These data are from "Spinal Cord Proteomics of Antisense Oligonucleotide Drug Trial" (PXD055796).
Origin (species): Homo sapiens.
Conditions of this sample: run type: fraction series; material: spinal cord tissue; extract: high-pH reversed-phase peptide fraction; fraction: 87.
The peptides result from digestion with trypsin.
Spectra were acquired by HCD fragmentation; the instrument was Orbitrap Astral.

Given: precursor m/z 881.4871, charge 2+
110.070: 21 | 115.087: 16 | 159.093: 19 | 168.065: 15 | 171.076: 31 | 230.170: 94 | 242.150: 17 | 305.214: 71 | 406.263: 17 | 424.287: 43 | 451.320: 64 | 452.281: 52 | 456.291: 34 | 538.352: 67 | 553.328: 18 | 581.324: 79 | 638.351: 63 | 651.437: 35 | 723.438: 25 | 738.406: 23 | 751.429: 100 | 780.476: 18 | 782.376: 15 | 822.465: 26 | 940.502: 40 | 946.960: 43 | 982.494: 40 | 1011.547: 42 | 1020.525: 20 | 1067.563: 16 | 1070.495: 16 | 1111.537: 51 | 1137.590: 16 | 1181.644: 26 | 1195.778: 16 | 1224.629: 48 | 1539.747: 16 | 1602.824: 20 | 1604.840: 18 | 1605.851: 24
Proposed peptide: (tmtpro)-FEGIAC(cam)EISK(tmtpro), 99%
Modifications: a TMTpro tag on the N-terminus, carbamidomethylation on C6 and a TMTpro tag on K10 | Cleavages seen: 9 of 9 | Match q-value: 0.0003 | Protein match: Complement component C9 (C9, P02748) | Residues: 534-543
Ions assigned:
GIA internal 242.150
tag ion 305.214
a1 424.287
y1 451.320
b1 452.281
y2 538.352
a2 553.328
b2 581.324
b3 638.351
y3 651.437
a4 723.438
b4 751.429
y4 780.476
b5 822.465
y5 940.502
b6 982.494
y6 1011.547
b7 1111.537
y8 1181.644
b8 1224.629